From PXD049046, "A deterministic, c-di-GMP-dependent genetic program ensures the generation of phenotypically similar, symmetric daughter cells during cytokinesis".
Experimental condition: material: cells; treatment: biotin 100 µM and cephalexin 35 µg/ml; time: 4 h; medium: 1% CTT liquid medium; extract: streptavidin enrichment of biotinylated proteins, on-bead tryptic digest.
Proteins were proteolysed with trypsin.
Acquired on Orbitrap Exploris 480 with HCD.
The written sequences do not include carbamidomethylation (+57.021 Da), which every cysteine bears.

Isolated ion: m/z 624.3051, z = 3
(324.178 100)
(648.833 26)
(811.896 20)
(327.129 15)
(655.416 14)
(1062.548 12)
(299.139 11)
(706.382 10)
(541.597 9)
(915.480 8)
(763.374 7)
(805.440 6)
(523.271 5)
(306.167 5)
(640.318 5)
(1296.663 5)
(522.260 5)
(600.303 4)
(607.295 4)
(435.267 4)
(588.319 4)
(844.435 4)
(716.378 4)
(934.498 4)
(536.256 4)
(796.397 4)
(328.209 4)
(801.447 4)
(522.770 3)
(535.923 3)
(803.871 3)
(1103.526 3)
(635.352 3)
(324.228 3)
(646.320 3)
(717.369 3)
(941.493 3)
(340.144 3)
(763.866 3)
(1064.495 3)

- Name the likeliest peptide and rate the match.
  #1 FTPNDPHFAQQWNLR	0.99

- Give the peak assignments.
  PND internal at 327.129; y8-NH3(2+) at 523.271; y13(3+) at 541.597; y4 at 588.319; y9(2+) at 600.303; y10-NH3(2+) at 640.318; y10(2+) at 648.833; y5 at 716.378; y12(2+) at 763.374; y13(2+) at 811.896; y6 at 844.435; y7 at 915.480; y8 at 1062.548; y10 at 1296.663